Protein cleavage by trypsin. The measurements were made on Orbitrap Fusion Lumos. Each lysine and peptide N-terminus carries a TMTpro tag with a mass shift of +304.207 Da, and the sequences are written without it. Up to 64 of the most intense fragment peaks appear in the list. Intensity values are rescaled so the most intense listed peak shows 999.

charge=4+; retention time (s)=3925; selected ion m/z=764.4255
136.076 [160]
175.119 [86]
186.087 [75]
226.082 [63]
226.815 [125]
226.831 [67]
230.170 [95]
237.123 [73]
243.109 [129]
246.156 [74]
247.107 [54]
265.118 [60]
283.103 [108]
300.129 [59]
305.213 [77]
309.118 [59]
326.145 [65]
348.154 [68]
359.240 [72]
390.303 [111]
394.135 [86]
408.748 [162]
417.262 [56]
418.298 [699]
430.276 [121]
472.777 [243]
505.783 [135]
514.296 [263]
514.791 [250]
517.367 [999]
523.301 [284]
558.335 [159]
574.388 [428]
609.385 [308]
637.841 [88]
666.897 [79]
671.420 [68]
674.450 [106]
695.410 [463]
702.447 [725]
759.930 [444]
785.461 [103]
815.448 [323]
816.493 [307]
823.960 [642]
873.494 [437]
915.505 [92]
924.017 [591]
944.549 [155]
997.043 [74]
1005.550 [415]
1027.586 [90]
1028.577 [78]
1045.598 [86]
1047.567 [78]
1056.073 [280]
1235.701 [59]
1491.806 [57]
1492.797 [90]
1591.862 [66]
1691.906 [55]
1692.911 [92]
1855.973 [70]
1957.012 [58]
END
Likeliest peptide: LVGQNQTYTVQEGDKNLQAIAR - confident
Modifications: only the fixed ones; Molecular formula: C120[13C]14H222N34[15N]4O42; Monoisotopic mass: 3053.6755 Da; Mass error: -0.8 ppm; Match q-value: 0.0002; Observed mass: 3053.673 Da; Residues the ladder does not order: none
Peak annotations:
ion	m/z
y1	175.119
y2	246.156
y3	359.240
y4	430.276
y5	558.335
y6	671.420
y7	785.461
y8++	609.385
y9++	666.897
y10++	695.410
y11++	759.930
y12++	823.960
y13++	873.494
y14++	924.017
y15++	1005.550
y16++	1056.073
b1	418.298
b2	517.367
b3	574.388
b4	702.447
b5	816.493
b6	944.549
b7	1045.598
y12-NH3++	815.448
y14-NH3++	915.505
y15-NH3++	997.043
y16-NH3++	1047.567
b7-H2O	1027.586
b7-NH3	1028.577
a1	390.303
a4	674.450
int. GQ	186.087
int. TY-CO	237.123
int. QN	243.109
int. TY-H2O	247.107
int. TY	265.118
int. GQN	300.129
imm. Y	136.076
intact tag	305.213